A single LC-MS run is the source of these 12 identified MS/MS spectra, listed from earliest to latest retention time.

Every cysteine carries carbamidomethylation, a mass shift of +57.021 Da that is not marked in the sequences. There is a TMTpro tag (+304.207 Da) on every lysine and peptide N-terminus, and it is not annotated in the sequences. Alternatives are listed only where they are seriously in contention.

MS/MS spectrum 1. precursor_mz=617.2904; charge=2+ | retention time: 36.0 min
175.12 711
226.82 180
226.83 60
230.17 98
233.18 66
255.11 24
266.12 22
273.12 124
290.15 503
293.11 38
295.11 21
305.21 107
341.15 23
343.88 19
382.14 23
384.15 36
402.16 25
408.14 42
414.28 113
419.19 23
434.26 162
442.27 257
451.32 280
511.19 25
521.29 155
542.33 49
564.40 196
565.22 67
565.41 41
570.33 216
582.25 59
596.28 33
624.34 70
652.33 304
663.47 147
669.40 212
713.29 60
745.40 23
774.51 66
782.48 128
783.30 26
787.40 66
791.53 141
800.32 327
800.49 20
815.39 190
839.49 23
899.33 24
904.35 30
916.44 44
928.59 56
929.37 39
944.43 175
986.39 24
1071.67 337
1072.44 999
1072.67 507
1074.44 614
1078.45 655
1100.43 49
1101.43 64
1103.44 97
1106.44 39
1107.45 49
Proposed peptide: ESMYEDR
Probability: 99%
Peak assignments: 175.12 [y1], 273.12 [y2-17], 290.15 [y2], 305.21 [cleaved tag], 382.14 [internal SMY], 402.16 [y3-17], 408.14 [internal YED], 419.19 [y3], 434.26 [b1], 511.19 [internal SMYE], 521.29 [b2], 565.22 [y4-17], 582.25 [y4], 624.34 [a3], 652.33 [b3], 713.29 [y5], 783.30 [y6-17], 787.40 [a4], 800.32 [y6], 815.39 [b4], 916.44 [a5], 944.43 [b5]

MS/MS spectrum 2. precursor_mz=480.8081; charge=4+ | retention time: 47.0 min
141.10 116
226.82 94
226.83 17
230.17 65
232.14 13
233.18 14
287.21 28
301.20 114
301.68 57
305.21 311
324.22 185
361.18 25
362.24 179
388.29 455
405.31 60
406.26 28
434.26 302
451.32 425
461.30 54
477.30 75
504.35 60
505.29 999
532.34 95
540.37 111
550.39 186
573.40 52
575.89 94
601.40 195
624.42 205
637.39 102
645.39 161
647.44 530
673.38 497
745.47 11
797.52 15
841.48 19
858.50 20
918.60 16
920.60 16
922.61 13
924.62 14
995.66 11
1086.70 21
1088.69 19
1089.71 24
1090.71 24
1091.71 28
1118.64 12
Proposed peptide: EAPAPAKPVK
Probability: 99%
Peak assignments: 305.21 [cleaved tag], 324.22 [y3^2], 406.26 [a1], 434.26 [b1], 451.32 [y1], 477.30 [a2], 504.35 [internal AK], 505.29 [b2], 540.37 [y4^2], 550.39 [y2], 575.89 [y5^2], 601.40 [internal PAK], 624.42 [y6^2], 637.39 [b7^2], 645.39 [a4], 647.44 [y3], 673.38 [b4], 797.52 [internal PAKPV], 841.48 [b6]

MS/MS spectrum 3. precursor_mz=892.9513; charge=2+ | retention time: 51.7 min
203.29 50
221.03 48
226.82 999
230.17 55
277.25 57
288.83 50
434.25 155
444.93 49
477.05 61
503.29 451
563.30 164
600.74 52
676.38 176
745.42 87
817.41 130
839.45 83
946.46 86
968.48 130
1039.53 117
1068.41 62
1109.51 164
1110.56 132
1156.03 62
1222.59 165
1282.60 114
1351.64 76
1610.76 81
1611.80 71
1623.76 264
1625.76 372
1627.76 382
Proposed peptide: EEIYEAAGDQTVR
Probability: 99%
Peak assignments: 434.25 [b1], 503.29 [y4], 563.30 [b2], 676.38 [b3], 817.41 [y8], 839.45 [b4], 946.46 [y9], 968.48 [b5], 1039.53 [b6], 1109.51 [y10], 1110.56 [b7], 1222.59 [y11], 1282.60 [b9], 1351.64 [y12], 1610.76 [b12]

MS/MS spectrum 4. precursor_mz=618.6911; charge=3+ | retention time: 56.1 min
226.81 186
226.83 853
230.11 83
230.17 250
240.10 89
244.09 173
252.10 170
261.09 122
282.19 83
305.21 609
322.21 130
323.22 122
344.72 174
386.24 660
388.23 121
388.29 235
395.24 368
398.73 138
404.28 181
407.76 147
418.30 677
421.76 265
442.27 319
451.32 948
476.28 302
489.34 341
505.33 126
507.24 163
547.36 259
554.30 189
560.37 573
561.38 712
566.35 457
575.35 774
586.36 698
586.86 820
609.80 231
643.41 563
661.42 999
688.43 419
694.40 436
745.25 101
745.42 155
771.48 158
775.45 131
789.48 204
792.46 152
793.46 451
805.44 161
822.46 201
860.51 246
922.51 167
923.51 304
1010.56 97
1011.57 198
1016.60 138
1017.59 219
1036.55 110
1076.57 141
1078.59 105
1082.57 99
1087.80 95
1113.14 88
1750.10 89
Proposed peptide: GNVLTAATQQDK
Probability: 99%
Peak assignments: 305.21 [cleaved tag], 451.32 [y1], 476.28 [b2], 547.36 [a3], 566.35 [y2], 575.35 [b3], 688.43 [b4], 694.40 [y3], 771.48 [b5-18], 789.48 [b5], 805.44 [y4-17], 822.46 [y4], 860.51 [b6], 923.51 [y5]

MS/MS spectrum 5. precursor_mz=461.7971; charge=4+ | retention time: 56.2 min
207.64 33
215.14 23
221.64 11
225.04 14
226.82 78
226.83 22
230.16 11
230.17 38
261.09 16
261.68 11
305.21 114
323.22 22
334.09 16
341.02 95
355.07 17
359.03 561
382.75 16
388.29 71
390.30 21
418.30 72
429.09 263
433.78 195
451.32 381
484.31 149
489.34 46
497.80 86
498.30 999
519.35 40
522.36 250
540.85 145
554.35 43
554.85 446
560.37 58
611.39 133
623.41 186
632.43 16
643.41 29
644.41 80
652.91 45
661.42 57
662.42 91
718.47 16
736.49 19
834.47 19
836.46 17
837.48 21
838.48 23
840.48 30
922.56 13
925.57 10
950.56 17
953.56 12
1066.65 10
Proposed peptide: EKEILTAK
Probability: 99%
Peak assignments: 215.14 [internal LT], 261.68 [y2^2], 305.21 [cleaved tag], 433.78 [b2^2], 451.32 [y1], 498.30 [b3^2], 522.36 [y2], 554.85 [b4^2], 611.39 [b5^2], 623.41 [y3], 652.91 [b6-18^2], 718.47 [y4-18], 736.49 [y4]

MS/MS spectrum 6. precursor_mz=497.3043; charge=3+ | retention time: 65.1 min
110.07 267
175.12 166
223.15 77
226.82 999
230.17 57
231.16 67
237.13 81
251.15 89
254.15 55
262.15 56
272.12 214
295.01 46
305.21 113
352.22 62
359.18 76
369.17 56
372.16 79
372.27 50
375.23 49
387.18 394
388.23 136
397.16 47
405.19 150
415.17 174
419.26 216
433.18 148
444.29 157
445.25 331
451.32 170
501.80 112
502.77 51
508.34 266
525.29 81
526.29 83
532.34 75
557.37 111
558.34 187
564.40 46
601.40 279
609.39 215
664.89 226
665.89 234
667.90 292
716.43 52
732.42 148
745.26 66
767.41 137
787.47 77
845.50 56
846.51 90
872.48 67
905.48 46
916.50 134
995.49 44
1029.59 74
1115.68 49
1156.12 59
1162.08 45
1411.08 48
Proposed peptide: RIEADLLLSR
Probability: 99%
Peak assignments: 175.12 [y1], 231.16 [b1^2], 262.15 [y2], 305.21 [cleaved tag], 352.22 [b3^2], 375.23 [y3], 445.25 [b5^2], 501.80 [b6^2], 557.37 [b2-17], 558.34 [b7^2], 601.40 [y5], 716.43 [y6], 787.47 [y7], 872.48 [b5-17], 916.50 [y8], 1029.59 [y9], 1115.68 [b7]
Probable co-eluting peptide: NLAELHIGQPVVHLEHGVGR [z=5] - 388.23 [y4], 525.29 [y5], 532.34 [b2], 732.42 [b4], 767.41 [y7], 845.50 [b5]

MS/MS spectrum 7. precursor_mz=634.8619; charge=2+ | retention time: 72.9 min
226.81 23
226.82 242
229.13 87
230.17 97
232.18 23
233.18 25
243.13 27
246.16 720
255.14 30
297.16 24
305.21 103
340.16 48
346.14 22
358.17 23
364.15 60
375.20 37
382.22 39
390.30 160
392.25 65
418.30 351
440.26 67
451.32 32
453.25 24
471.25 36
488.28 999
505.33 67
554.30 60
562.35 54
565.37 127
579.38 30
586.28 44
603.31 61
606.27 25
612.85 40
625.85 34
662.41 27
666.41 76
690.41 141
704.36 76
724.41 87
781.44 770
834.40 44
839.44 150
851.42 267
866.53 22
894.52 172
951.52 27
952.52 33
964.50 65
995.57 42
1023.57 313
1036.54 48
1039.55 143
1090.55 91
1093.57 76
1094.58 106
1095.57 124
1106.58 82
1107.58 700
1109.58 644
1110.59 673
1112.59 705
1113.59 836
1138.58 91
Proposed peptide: IFTDLEAR
Probability: 99%
Peak assignments: 229.13 [y2-17], 243.13 [internal LE], 246.16 [y2], 305.21 [cleaved tag], 346.14 [internal FTD-18], 358.17 [y3-17], 364.15 [internal FTD], 375.20 [y3], 390.30 [a1], 418.30 [b1], 471.25 [y4-17], 488.28 [y4], 565.37 [b2], 586.28 [y5-17], 603.31 [y5], 625.85 [precursor-18^2], 666.41 [b3], 704.36 [y6], 781.44 [b4], 834.40 [y7-17], 851.42 [y7], 866.53 [a5], 894.52 [b5], 995.57 [a6], 1023.57 [b6]
Probable co-eluting peptide: SLGQFNLDGINPAPR [z=3] - 440.26 [y4], 505.33 [b2], 554.30 [y5], 562.35 [b3], 690.41 [b4], 724.41 [y7], 839.44 [y8], 951.52 [b6], 952.52 [y9]

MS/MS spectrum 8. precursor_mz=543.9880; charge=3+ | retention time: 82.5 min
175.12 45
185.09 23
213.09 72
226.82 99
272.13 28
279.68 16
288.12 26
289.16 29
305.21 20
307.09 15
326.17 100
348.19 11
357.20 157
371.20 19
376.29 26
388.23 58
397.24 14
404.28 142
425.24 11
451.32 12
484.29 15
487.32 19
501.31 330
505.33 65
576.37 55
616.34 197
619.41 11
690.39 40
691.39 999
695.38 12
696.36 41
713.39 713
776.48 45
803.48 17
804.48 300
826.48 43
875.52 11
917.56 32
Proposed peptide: VTADILPDLVNR
Probability: 99%
Peak assignments: 175.12 [y1], 185.09 [internal PD-28], 213.09 [internal PD], 272.13 [y2-17], 288.12 [internal TAD], 289.16 [y2], 305.21 [cleaved tag], 326.17 [internal LPD], 348.19 [y6-18^2], 357.20 [y6^2], 371.20 [y3-17], 376.29 [a1], 388.23 [y3], 404.28 [b1], 425.24 [internal PDLV], 484.29 [y4-17], 487.32 [b2-18], 501.31 [y4], 505.33 [b2], 576.37 [b3], 616.34 [y5], 691.39 [b4], 695.38 [y6-18], 696.36 [y6-17], 713.39 [y6], 776.48 [a5], 804.48 [b5], 826.48 [y7], 917.56 [b6]

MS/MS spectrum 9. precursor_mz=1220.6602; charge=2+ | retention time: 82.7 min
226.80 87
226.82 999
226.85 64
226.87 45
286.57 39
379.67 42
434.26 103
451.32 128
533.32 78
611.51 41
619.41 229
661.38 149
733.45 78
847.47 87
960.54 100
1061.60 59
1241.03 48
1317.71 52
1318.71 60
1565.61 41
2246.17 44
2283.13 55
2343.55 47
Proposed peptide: EVQWLTQQFENNPAK
Probability: 99%
Peak assignments: 434.26 [b1], 451.32 [y1], 533.32 [b2], 619.41 [y3], 661.38 [b3], 733.45 [y4], 847.47 [b4], 960.54 [b5], 1061.60 [b6], 1317.71 [b8], 1318.71 [b8 M+1]

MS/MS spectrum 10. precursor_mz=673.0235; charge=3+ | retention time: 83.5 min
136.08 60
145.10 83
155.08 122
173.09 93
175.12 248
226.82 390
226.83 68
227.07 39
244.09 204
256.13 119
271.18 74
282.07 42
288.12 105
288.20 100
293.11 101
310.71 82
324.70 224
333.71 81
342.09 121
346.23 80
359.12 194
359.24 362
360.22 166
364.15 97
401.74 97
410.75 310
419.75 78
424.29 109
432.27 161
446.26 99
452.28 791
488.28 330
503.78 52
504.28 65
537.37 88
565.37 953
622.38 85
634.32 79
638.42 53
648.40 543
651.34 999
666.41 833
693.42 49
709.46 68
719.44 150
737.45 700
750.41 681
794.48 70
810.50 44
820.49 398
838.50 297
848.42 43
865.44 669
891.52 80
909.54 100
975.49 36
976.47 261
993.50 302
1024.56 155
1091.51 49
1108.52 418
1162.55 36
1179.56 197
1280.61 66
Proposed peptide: FLTATADQDVYEALR
Probability: 99%
Peak assignments: 136.08 [imm Y], 145.10 [internal TA-28], 155.08 [internal TA-18], 173.09 [internal TA], 175.12 [y1], 244.09 [internal DQ], 271.18 [y2-17], 288.12 [internal TAD], 288.20 [y2], 293.11 [internal YE], 359.12 [internal DQD], 359.24 [y3], 364.15 [internal YEA], 424.29 [a1], 452.28 [b1], 488.28 [y4], 537.37 [a2], 565.37 [b2], 634.32 [y5-17], 638.42 [a3], 648.40 [b3-18], 651.34 [y5], 666.41 [b3], 709.46 [a4], 719.44 [b4-18], 737.45 [b4], 750.41 [y6], 810.50 [a5], 820.49 [b5-18], 838.50 [b5], 848.42 [y7-17], 865.44 [y7], 891.52 [b6-18], 909.54 [b6], 975.49 [y8-18], 976.47 [y8-17], 993.50 [y8], 1024.56 [b7], 1091.51 [y9-17], 1108.52 [y9], 1179.56 [y10], 1280.61 [y11]

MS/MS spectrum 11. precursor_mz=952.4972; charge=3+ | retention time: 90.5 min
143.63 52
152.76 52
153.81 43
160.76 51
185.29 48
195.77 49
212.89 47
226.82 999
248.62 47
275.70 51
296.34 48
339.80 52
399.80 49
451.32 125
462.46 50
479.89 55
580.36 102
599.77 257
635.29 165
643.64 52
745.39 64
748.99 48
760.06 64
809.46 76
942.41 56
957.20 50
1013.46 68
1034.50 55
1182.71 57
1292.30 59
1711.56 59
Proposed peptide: MEFDDAQGALGAYLFLQTEK
Probability: 90%
Peak assignments: 451.32 [y1], 580.36 [y2], 809.46 [y4], 942.41 [b5], 1013.46 [b6], 1182.71 [y7]

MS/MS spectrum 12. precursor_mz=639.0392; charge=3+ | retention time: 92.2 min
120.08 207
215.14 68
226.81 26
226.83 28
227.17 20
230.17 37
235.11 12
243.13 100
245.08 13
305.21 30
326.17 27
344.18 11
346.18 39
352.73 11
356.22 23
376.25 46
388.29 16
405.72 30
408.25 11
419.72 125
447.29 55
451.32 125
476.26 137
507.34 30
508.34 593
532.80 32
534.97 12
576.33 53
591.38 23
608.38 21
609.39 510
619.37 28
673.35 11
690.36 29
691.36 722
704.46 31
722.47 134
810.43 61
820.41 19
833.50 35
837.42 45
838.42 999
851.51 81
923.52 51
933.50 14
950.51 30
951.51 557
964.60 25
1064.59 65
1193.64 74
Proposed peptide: AAEDFLLELTGK
Probability: 99%
Peak assignments: 120.08 [imm F], 215.14 [internal LT], 227.17 [internal LL], 243.13 [internal LE], 245.08 [internal ED], 305.21 [cleaved tag], 326.17 [internal ELT-18], 344.18 [internal ELT], 352.73 [y4-18^2], 356.22 [internal LLE], 376.25 [b1], 447.29 [b2], 451.32 [y1], 508.34 [y2], 576.33 [b3], 591.38 [y3-18], 609.39 [y3], 673.35 [b4-18], 691.36 [b4], 704.46 [y4-18], 722.47 [y4], 810.43 [a5], 820.41 [b5-18], 833.50 [y5-18], 838.42 [b5], 851.51 [y5], 923.52 [a6], 933.50 [b6-18], 951.51 [b6], 964.60 [y6], 1064.59 [b7], 1193.64 [b8]

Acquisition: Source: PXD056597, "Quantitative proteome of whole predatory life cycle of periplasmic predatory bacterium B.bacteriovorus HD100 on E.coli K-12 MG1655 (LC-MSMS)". The biological material was derived from Bdellovibrio bacteriovorus HD100. Sample conditions: strain: HD100 and K-12 MG1655; material: cell pellet; genotype: wild type; medium: Ca/HEPES buffer. Protease used: trypsin. Measurements were performed with Orbitrap Fusion Lumos as the instrument.